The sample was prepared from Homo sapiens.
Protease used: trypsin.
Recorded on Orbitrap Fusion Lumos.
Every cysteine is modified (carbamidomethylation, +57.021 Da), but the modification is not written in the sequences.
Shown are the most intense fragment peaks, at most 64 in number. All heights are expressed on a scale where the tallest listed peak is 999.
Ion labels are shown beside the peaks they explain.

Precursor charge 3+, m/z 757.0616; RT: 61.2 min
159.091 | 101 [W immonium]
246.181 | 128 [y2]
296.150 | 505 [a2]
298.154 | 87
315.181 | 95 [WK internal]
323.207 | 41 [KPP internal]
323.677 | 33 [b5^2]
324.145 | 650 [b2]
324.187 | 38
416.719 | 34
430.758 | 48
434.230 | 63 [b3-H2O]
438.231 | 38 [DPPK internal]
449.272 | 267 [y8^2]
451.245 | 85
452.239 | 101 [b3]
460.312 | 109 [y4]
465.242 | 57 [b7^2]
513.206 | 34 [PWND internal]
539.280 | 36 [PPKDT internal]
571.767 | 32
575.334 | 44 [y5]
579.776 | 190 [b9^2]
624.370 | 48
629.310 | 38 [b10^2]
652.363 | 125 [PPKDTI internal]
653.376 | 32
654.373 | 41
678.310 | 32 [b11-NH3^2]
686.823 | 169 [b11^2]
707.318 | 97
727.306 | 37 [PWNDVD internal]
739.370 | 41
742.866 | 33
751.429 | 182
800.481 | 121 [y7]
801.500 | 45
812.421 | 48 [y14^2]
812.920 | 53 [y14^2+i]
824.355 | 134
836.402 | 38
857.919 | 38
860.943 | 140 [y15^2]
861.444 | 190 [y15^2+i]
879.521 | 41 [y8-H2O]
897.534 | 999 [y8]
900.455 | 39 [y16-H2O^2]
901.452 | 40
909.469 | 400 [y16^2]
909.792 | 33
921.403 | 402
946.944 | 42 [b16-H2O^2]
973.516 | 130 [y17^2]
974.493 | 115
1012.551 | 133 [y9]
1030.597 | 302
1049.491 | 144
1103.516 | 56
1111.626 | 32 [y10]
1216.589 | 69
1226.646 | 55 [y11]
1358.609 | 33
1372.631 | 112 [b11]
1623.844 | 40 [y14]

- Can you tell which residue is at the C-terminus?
  Lysine, K.

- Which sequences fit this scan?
  HWKPPPWNDVDPPKDTIVK
How sure: 0.99

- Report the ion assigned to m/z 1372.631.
  What appears at m/z 1372.631 is b11, namely the first 11 residues (HWKPPPWNDVD), charge 1+.

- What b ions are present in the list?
  b2, b3, b5, b7, b9, b10 and b11.

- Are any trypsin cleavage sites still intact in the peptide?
  1, on the C-terminal side of K14.